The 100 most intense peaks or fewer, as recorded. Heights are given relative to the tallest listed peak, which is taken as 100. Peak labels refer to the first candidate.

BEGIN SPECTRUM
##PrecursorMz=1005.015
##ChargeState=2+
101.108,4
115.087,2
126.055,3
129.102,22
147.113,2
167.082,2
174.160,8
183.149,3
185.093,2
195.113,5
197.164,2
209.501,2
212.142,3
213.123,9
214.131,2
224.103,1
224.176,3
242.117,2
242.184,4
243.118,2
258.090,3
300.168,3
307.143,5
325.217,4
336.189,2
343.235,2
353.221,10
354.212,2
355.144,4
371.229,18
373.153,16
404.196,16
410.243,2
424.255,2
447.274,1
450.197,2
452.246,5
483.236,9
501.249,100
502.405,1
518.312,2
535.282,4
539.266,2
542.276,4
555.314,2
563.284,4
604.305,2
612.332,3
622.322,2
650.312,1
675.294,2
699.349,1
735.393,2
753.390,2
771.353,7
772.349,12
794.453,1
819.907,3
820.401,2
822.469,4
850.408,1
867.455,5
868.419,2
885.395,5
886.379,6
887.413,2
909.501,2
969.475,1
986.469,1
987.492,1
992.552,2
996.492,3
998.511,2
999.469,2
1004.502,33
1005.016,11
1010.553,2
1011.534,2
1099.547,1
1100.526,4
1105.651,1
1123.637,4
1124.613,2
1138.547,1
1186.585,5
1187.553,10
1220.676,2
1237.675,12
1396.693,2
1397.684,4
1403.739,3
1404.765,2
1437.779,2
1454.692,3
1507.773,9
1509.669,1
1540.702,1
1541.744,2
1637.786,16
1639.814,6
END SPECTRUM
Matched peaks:
147.113 → y1
307.143 → y2
404.196 → y3
501.249 → y4
675.294 → y5
772.349 → y6
886.379 → y7
999.469 → y8
1100.526 → y9
1187.553 → y10
1397.684 → y12
699.349 → y12^2
1454.692 → y13
1541.744 → y14
819.907 → y15^2
242.184 → b2
371.229 → b3
555.314 → b5
612.332 → b6
822.469 → b8
909.501 → b9
1010.553 → b10
1123.637 → b11
1237.675 → b12
129.102 → y1-18
483.236 → y4-18
224.176 → b2-18
353.221 → b3-18
992.552 → b10-18
101.108 → a1
343.235 → a3
996.492 → parent-17^2
1005.016 → parent^2
167.082 → PS-18 internal
185.093 → PS internal
195.113 → PP internal
258.090 → PC(cam) internal
355.144 → PPC(cam) internal
452.246 → PSGPI internal
820.401 → y15^2 13C
Rank 1: KLEPSGPISTINPC(pam)PPC(cam)K (prob. 90%)
Bonds covered: 15 of 17 | Neutral mass: 2008.015 Da | Residues the ladder does not order: K1-L2, P7-I8

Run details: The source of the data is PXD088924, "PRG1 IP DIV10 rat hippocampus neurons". Sample organism: Rattus norvegicus. The sample: material: primary hippocampal neurons, immunoprecipitate; time: 10 days in vitro. The digest was prepared with trypsin. MS instrument: Q Exactive HF-X. Charge deconvolution was applied to those fragments whose charge was readable.